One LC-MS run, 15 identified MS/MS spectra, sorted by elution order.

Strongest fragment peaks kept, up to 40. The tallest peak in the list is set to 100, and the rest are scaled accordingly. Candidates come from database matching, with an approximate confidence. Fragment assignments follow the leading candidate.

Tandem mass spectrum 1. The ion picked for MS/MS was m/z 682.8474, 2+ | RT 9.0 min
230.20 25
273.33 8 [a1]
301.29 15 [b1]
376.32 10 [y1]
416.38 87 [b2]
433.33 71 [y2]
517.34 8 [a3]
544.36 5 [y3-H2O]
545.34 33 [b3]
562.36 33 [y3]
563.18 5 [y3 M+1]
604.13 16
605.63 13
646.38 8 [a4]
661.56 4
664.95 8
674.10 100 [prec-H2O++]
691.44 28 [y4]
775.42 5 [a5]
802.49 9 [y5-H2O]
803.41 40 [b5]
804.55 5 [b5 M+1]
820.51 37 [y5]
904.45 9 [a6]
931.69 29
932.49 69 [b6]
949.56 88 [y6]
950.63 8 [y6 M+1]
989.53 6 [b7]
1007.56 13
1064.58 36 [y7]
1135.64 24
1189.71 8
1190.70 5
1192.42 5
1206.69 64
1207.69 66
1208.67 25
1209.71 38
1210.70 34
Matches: {"(tmt)-ADEEEEGK(tmt)": "99%"}
Mods: a TMT 6/10/11-plex tag on the N-terminus and a TMT 6/10/11-plex tag on K8
Backbone bonds with an ion: 7 of 7
Neutral mass: 1363.680 Da
Order not fixed by the main ion series: none

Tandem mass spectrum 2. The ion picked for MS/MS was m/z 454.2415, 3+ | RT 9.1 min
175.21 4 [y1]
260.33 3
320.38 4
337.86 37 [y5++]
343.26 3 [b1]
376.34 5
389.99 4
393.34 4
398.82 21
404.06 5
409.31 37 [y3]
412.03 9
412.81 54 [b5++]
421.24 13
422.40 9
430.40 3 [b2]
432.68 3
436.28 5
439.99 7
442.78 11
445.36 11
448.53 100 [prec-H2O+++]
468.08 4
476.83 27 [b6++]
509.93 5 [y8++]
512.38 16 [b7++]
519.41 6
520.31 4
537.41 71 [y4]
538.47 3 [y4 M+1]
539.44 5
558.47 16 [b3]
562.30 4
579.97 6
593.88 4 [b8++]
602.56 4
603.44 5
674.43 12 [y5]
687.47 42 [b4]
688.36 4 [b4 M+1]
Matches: {"(tmt)-LSQEHQAYR": "99%"}
Mods: a TMT 6/10/11-plex tag on the N-terminus
Backbone bonds with an ion: 8 of 8
Neutral mass: 1359.703 Da
Order not fixed by the main ion series: none

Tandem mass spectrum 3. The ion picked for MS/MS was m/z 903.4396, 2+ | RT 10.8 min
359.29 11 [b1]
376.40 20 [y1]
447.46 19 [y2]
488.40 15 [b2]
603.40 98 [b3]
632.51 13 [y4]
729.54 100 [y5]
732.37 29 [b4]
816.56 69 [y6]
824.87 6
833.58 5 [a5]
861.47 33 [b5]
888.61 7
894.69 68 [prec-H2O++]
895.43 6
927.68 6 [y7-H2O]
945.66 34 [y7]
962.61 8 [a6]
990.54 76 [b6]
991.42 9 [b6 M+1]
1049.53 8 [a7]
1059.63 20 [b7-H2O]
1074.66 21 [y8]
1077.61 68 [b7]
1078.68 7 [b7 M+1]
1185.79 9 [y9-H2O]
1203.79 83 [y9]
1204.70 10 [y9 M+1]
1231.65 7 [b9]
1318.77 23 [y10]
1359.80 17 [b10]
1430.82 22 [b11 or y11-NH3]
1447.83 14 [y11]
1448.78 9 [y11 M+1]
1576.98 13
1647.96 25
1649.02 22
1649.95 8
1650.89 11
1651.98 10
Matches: {"(tmt)-EEDEEESPGQAK(tmt)": "99%"}
Mods: a TMT 6/10/11-plex tag on the N-terminus and a TMT 6/10/11-plex tag on K12
Backbone bonds with an ion: 11 of 11
Neutral mass: 1804.865 Da
Order not fixed by the main ion series: none

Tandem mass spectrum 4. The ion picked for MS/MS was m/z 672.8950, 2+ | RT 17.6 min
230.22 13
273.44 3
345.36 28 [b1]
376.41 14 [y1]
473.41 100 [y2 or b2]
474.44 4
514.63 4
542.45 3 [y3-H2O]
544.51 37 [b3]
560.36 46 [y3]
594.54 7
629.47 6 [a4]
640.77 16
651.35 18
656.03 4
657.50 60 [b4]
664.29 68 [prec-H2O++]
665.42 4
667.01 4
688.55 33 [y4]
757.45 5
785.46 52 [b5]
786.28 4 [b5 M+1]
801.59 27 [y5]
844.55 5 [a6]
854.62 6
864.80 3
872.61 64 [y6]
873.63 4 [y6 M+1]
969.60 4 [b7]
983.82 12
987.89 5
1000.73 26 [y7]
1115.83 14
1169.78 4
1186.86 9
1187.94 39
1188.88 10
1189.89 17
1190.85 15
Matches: {"(tmt)-DQAIQSPK(tmt)": "99%"}
Mods: a TMT 6/10/11-plex tag on the N-terminus and a TMT 6/10/11-plex tag on K8
Backbone bonds with an ion: 6 of 7
Neutral mass: 1343.775 Da
Order not fixed by the main ion series: S6-P7

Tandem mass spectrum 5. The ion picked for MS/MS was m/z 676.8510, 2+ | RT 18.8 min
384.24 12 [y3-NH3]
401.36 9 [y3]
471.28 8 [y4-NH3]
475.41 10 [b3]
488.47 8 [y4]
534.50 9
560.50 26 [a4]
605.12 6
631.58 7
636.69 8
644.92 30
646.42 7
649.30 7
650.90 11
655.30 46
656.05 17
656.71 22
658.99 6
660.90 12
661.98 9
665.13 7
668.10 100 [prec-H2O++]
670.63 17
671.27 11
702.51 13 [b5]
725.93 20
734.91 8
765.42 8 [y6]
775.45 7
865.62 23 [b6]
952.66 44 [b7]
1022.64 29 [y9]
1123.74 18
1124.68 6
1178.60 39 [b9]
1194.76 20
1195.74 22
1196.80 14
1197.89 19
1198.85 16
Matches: {"(tmt)-TGSLNYSPER": "99%"}
Mods: a TMT 6/10/11-plex tag on the N-terminus
Backbone bonds with an ion: 7 of 9
Neutral mass: 1351.687 Da
Order not fixed by the main ion series: G2-S3, P8-E9

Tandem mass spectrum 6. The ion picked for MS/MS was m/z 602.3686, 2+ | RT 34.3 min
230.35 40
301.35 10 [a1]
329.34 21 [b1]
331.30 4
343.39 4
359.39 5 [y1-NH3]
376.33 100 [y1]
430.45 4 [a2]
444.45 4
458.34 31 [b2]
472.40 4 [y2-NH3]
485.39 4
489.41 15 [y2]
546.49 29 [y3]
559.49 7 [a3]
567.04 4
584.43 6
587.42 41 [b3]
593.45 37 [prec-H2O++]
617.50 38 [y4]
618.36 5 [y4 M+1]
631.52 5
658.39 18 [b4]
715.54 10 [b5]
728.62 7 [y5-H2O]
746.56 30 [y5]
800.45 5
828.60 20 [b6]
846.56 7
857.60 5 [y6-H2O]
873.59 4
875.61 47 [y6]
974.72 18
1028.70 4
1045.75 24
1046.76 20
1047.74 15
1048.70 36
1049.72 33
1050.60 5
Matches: {"(tmt)-VEEAGLK(tmt)": "99%"}
Mods: a TMT 6/10/11-plex tag on the N-terminus and a TMT 6/10/11-plex tag on K7
Backbone bonds with an ion: 6 of 6
Neutral mass: 1202.723 Da
Order not fixed by the main ion series: none

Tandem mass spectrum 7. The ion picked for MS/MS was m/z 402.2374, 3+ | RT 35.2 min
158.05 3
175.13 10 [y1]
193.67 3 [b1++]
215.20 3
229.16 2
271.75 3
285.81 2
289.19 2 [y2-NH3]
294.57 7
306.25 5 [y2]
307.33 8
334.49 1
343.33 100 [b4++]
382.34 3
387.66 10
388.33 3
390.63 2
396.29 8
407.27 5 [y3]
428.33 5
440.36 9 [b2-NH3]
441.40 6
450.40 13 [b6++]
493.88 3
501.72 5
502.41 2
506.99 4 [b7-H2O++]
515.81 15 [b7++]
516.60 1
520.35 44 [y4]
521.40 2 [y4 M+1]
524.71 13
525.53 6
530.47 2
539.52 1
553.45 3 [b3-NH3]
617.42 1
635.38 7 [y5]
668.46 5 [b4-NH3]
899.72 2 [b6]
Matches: {"(tmt)-RALDLTMR": "99%"}
Mods: a TMT 6/10/11-plex tag on the N-terminus
Backbone bonds with an ion: 6 of 7
Neutral mass: 1203.690 Da
Order not fixed by the main ion series: A2-L3

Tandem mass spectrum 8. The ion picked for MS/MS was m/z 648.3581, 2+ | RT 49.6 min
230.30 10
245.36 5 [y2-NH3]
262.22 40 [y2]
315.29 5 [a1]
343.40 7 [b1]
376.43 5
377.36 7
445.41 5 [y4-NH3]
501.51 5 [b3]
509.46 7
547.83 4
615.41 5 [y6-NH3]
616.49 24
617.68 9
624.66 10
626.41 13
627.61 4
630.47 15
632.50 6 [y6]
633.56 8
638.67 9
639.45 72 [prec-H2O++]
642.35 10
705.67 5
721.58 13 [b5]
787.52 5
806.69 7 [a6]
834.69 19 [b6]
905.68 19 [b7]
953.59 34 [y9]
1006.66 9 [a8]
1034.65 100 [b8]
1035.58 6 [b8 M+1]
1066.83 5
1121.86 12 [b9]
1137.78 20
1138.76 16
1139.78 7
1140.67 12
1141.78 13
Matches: {"(tmt)-LGTYGLAESR": "99%"}
Mods: a TMT 6/10/11-plex tag on the N-terminus
Backbone bonds with an ion: 8 of 9
Neutral mass: 1294.702 Da
Order not fixed by the main ion series: G2-T3

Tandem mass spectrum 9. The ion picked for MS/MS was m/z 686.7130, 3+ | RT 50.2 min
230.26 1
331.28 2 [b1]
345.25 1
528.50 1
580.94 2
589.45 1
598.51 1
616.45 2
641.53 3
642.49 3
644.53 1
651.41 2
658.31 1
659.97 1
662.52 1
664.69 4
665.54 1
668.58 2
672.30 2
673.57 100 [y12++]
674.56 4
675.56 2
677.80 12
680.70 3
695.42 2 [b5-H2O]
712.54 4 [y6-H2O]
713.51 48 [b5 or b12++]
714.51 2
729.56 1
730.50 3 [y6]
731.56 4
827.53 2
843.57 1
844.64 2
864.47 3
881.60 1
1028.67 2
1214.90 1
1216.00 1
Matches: {"(tmt)-TPVADPAPPRPPPYTPR": "90%"}
Mods: a TMT 6/10/11-plex tag on the N-terminus
Backbone bonds with an ion: 3 of 16
Neutral mass: 2057.117 Da
Order not fixed by the main ion series: P2-D5, P6-P11, P12-R17

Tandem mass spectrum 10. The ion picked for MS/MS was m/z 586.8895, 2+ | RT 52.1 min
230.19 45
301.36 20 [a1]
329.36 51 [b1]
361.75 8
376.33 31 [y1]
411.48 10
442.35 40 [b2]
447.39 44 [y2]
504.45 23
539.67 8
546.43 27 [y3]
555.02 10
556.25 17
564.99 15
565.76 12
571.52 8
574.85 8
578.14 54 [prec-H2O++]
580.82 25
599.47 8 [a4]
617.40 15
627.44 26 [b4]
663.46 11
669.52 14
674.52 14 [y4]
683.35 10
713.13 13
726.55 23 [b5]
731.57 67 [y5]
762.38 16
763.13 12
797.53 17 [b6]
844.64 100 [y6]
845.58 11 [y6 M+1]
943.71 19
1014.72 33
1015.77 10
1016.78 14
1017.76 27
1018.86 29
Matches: {"(tmt)-VLGQVAK(tmt)": "99%"}
Mods: a TMT 6/10/11-plex tag on the N-terminus and a TMT 6/10/11-plex tag on K7
Backbone bonds with an ion: 6 of 6
Neutral mass: 1171.764 Da
Order not fixed by the main ion series: none

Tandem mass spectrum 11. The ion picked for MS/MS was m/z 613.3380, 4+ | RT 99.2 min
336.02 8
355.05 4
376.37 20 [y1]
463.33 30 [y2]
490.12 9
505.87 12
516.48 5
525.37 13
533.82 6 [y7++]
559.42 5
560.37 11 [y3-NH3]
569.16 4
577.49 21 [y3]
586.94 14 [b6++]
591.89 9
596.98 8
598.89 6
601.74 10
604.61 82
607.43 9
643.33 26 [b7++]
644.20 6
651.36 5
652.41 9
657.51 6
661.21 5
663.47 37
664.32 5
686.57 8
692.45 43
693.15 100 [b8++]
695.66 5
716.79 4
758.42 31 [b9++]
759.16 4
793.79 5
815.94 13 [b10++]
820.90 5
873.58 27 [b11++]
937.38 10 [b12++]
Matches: {"(tmt)-K(tmt)LEDDILVMDDQNSK(tmt)": "99%"}
Mods: a TMT 6/10/11-plex tag on the N-terminus, a TMT 6/10/11-plex tag on K1 and a TMT 6/10/11-plex tag on K15
Backbone bonds with an ion: 9 of 14
Neutral mass: 2449.323 Da
Order not fixed by the main ion series: K1-I6

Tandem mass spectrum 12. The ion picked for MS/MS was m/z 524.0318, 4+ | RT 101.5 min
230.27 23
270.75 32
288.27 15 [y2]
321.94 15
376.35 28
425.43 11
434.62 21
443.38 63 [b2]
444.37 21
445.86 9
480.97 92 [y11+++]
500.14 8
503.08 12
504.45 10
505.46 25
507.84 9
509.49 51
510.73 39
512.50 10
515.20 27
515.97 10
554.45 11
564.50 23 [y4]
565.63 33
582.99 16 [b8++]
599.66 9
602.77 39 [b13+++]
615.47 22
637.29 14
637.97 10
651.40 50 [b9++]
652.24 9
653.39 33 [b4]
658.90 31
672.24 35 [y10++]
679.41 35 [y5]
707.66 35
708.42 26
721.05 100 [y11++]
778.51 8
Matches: {"(tmt)-NVPLPHNYHIDFEIR": "99%"}
Mods: a TMT 6/10/11-plex tag on the N-terminus
Backbone bonds with an ion: 8 of 14
Neutral mass: 2092.098 Da
Order not fixed by the main ion series: N1-V2, P3-L4, H6-Y8, F12-E13, I14-R15

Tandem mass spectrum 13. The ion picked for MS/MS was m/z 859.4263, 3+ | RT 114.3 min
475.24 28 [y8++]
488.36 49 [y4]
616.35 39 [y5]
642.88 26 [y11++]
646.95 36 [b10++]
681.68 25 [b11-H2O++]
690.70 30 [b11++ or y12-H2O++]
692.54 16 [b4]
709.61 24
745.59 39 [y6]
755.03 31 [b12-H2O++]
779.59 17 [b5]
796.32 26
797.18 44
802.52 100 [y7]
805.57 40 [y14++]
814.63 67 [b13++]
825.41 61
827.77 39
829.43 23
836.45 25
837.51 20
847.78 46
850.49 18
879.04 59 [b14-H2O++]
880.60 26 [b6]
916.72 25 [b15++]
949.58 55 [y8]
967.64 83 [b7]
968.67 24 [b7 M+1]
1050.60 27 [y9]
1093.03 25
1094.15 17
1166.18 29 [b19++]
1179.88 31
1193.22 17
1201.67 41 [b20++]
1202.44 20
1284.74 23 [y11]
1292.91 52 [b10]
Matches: {"(tmt)-TVVYSTSPDISFTFGEQNQAR": "99%"}
Mods: a TMT 6/10/11-plex tag on the N-terminus
Backbone bonds with an ion: 13 of 20
Neutral mass: 2575.257 Da
Order not fixed by the main ion series: T1-Y4, P8-I10, S11-F12, N18-Q19

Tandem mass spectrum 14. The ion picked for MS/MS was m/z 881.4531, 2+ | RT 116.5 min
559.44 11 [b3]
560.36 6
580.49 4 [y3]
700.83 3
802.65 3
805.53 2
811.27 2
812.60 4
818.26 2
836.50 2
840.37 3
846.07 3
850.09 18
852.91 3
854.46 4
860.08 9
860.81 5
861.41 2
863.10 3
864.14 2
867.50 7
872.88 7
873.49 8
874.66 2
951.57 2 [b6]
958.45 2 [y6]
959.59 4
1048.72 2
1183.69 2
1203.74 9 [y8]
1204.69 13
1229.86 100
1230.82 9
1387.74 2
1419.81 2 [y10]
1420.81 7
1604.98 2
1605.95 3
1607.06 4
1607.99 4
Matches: {"(tmt)-ITDNMFC(cam)AGFK(tmt)": "90%"}
Mods: a TMT 6/10/11-plex tag on the N-terminus, carbamidomethylation on C7 and a TMT 6/10/11-plex tag on K11
Backbone bonds with an ion: 5 of 10
Neutral mass: 1760.892 Da
Order not fixed by the main ion series: T2-D3, N4-M5, C7-A8, G9-K11

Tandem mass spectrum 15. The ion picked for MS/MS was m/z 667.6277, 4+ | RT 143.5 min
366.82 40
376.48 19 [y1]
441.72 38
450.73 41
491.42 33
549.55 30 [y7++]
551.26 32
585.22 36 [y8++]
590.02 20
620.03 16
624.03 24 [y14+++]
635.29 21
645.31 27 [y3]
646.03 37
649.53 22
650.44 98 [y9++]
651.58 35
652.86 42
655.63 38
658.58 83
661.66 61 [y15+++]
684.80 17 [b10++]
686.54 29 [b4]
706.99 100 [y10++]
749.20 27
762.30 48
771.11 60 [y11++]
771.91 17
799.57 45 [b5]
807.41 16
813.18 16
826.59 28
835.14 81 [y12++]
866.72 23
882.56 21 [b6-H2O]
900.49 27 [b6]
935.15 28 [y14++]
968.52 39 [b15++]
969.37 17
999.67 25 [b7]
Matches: {"(tmt)-AQQEITVQQLMAHLDSIRK(tmt)": "99%"}
Mods: a TMT 6/10/11-plex tag on the N-terminus and a TMT 6/10/11-plex tag on K19
Backbone bonds with an ion: 12 of 18
Neutral mass: 2666.482 Da
Order not fixed by the main ion series: A1-E4, H13-D15, I17-R18

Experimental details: Sample origin: Mus musculus. Conditions of this sample: strain: Diversity Outbred; material: heart; mixed in run: 10 mice of ages 6, 12 and 18 months, both sexes. Digestion protease: trypsin. Mass spectrometer Orbitrap Fusion, fragmentation CID. Fragment tolerance: 0.5 m/z.